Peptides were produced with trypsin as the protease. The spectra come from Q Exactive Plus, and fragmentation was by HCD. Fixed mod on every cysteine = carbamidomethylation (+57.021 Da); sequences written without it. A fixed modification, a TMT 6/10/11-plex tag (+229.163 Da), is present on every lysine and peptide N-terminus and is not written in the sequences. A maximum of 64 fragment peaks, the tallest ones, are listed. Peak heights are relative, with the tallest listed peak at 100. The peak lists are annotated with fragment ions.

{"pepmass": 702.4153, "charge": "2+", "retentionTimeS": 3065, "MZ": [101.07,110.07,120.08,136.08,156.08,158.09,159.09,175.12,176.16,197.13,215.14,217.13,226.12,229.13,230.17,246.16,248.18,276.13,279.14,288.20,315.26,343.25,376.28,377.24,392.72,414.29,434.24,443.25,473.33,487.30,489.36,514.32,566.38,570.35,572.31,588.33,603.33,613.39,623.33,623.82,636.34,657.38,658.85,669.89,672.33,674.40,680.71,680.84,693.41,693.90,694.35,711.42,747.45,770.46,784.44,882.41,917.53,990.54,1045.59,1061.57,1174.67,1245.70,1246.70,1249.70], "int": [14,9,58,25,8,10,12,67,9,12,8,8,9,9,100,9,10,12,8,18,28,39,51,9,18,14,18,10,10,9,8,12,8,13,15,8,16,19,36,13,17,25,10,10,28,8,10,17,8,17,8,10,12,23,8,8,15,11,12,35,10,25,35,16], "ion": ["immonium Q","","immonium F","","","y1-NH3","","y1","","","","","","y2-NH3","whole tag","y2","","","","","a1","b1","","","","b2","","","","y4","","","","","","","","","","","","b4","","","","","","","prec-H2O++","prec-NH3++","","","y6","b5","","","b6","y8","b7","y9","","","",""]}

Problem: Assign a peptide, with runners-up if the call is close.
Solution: IANEIFQLAR (99%)

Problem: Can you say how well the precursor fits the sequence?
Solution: The m/z should be 702.4140 in theory, so the error is +1.8 ppm.